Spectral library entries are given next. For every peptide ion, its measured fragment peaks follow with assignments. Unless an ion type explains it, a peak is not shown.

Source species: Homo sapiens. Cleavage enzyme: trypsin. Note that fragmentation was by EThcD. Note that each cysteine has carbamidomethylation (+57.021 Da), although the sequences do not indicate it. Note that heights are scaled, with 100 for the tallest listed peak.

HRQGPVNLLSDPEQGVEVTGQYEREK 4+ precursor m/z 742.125
311.195	18	c2
416.239	15	z3
439.254	67	c3
545.282	23	z4
593.329	13	c5
689.842	13	z12++
691.389	40	c6-H
692.396	78	c6
753.871	20	z13++
761.881	12	y13++
794.915	8	c14++
806.440	27	c7
836.405	28	z6
872.960	23	c16++
874.928	7	y15++
893.426	16	z7
919.525	13	c8
924.433	23	z16++
937.482	12	c17++
946.140	29	c25+++
967.949	8	z17++
969.495	35	b18-H2O++
1024.491	12	z18++
1032.609	8	c9
1037.540	31	c19++
1066.051	39	c20++
1081.033	23	z19++
1119.641	64	c10
1130.080	9	c21++
1138.055	56	z20++
1138.558	100	z20++ 13C
1187.590	12	z21++
1211.613	33	c22++
1222.586	16	z10
1264.627	48	z23++
1272.637	8	y23++
1276.134	29	c23++
1328.656	26	z24++
1354.184	16	c24++
1418.707	29	c25++
1588.823	10	c14
1848.864	14	z16+H
Probability: 0.99

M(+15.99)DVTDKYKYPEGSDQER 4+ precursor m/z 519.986
379.165	11	c3
415.199	100	y3-NH3
480.213	61	c4
507.751	42	c8++
531.229	7	z4
595.240	26	c5
596.773	21	z10++
604.779	9	y10++
618.261	19	z5
634.280	11	y5
637.808	33	c10++
702.330	25	c11++
723.339	25	c6
730.842	18	c12++
731.342	21	c12++ 13C
742.351	32	z12++
774.357	45	c13++
799.864	73	z13++
804.325	31	z7
807.873	12	y13++
831.871	23	c14++
850.385	15	z14++
850.890	19	z14++ 13C
886.397	17	c7
895.900	19	c15++
899.921	15	z15++
957.436	27	z16++
957.936	35	z16++ 13C
960.421	60	c16++
1064.439	33	z9
1484.701	15	z12+H
1599.726	28	z13+H
1700.782	8	z14+H
Probability: 0.99

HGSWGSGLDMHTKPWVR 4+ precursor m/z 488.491
212.114	22	c2
299.147	21	c3
444.249	10	z3
454.256	17	z7++
485.227	19	c4
519.776	21	z8++
527.785	14	y8++
542.248	34	c5
577.290	16	z9++
591.760	27	c11++
629.280	22	c6
662.342	15	z11++
669.397	64	z5
670.353	7	y11++
670.851	9	y11++ 13C
686.301	21	c7
705.859	16	z12++
706.359	17	z12++ 13C
713.868	13	y12++
742.378	6	y13++
754.858	17	c14++
769.436	15	y6-NH3
770.444	25	z6
786.464	15	y6
799.385	61	c8
827.409	30	z14++
835.419	9	y14++
847.898	19	c15++
870.925	40	z15++
897.432	100	c16++
907.445	8	y16++
908.511	17	z7+H
914.413	76	c9
1038.543	7	z8
1039.551	26	z8+H
1045.453	47	c10
1154.578	20	z9+H
1267.661	8	z10+H
1283.561	12	c12
1284.566	18	c12 13C
1324.683	11	z11+H
1411.719	11	z12+H
1468.734	10	z13+H
1654.823	11	z14+H
1655.817	14	z14+H 13C
1741.850	20	z15+H
1798.879	6	z16+H
Probability: 0.99

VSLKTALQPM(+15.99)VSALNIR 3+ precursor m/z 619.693
159.101	45	z1
272.185	6	z2
386.228	13	z3
421.262	5	b8++
445.315	80	c4
499.313	14	z4
508.783	30	y9++
546.363	42	c5
570.350	27	z5
586.369	4	y5
617.400	30	c6
657.382	46	z6
673.401	9	y6
730.484	99	c7
756.451	31	z7
771.435	30	z14++
779.445	4	y14++
779.946	4	y14++ 13C
827.977	36	z15++
841.514	19	b8
871.494	17	z16++
871.995	21	z16++ 13C
955.596	14	c9
1016.557	5	y9
1102.631	37	c10
1128.598	98	z10
1200.689	5	c11-H
1201.699	61	c11
1288.732	59	c12
1312.719	33	z12
1359.770	50	c13
1413.766	79	z13
1429.784	8	y13
1472.852	100	c14
1542.870	23	z14+H
1586.895	44	c15
1654.946	5	z15
1655.954	32	z15+H
1698.972	15	c16-H
1699.979	61	c16
1741.980	3	z16
1742.985	27	z16+H
Probability: 0.99

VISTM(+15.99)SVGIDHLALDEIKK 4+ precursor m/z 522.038
213.160	19	b2
259.189	15	z2
418.267	15	c4
501.317	47	z4
565.303	16	c5
616.344	29	z5
617.351	40	z5+H
624.997	15	y17+++
652.336	25	c6
668.374	17	z12++
717.910	45	z13++
730.434	14	z6+H
735.904	48	c14++
751.403	47	c7
760.923	21	y14-NH3++
793.419	92	c15++
834.942	19	z15++
842.952	17	y15++
843.453	26	y15++ 13C
857.940	27	c16++
885.466	17	z16++
885.970	27	z16++ 13C
893.477	30	y16++
914.481	26	c17++
914.557	15	z8+H
914.983	32	c17++ 13C
921.504	14	c9
928.982	23	z17++
929.485	30	z17++ 13C
978.528	100	c18++
1173.596	31	c11
1336.748	14	z12+H
1470.802	39	c14
1585.830	42	c15
Probability: 0.99